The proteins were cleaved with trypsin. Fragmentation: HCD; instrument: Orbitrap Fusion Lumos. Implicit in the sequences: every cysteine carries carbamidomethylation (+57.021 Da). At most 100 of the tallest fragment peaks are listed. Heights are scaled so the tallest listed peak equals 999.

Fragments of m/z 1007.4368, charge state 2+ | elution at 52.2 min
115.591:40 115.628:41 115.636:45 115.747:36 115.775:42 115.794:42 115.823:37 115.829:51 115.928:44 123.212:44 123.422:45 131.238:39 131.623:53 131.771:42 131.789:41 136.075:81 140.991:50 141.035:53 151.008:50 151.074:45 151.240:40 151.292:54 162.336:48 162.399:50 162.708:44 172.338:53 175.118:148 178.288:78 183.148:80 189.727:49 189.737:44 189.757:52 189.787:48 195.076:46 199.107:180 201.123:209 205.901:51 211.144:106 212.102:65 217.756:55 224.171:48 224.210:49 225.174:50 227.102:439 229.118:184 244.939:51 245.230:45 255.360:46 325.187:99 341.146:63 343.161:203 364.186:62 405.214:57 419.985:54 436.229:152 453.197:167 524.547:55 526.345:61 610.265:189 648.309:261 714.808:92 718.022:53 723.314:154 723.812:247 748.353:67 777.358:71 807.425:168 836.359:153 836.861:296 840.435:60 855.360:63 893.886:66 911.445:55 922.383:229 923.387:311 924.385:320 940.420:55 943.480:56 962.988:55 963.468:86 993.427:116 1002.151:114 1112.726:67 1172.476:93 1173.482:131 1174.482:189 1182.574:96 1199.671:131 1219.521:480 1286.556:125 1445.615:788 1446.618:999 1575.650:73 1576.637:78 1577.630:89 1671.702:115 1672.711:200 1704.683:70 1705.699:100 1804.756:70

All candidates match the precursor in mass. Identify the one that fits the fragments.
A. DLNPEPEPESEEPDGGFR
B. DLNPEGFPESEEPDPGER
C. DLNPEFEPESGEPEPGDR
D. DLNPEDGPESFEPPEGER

A
b and y ions with a match: 13 for A, 7 for B, 7 for C and 7 for D.

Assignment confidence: 0.99
Fragment ions:
y1	175.12
y4	436.23
y6	648.31
y7	777.36
y9	993.43
y11	1219.52
y11++	610.27
y13	1445.62
y13++	723.31
y15	1671.70
y15++	836.36
b2	229.12
b3	343.16
a2	201.12
internal LNP	325.19
internal NPE	341.15
internal PEPE	453.20
y13++ 13C	723.81
y15++ 13C	836.86
y13 13C	1446.62
y15 13C	1672.71